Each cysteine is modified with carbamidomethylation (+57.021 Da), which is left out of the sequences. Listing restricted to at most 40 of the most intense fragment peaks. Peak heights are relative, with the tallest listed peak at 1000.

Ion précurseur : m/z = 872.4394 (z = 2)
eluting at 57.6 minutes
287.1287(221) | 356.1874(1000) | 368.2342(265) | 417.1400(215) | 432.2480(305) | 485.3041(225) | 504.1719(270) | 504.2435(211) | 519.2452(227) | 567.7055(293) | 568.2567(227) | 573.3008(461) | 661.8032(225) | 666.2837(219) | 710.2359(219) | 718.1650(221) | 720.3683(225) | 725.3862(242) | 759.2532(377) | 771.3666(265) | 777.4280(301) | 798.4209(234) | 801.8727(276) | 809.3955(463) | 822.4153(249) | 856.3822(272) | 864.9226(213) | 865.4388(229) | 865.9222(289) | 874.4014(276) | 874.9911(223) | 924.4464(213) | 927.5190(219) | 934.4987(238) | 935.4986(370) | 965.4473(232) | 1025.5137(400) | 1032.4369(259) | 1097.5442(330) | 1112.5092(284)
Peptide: NQLYSITM(+15.99)SLTEISK, probability 0.60
Measured neutral mass: 1742.864 Da
Peak assignments:
b3: 356.1874
y7: 777.4280
y9: 1025.5137

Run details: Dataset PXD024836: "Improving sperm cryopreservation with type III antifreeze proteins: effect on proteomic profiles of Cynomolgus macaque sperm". Sample conditions: organism: Macaca fascicularis; material: sperm. Protein cleavage by trypsin. Mass spectrometer: timsTOF Pro.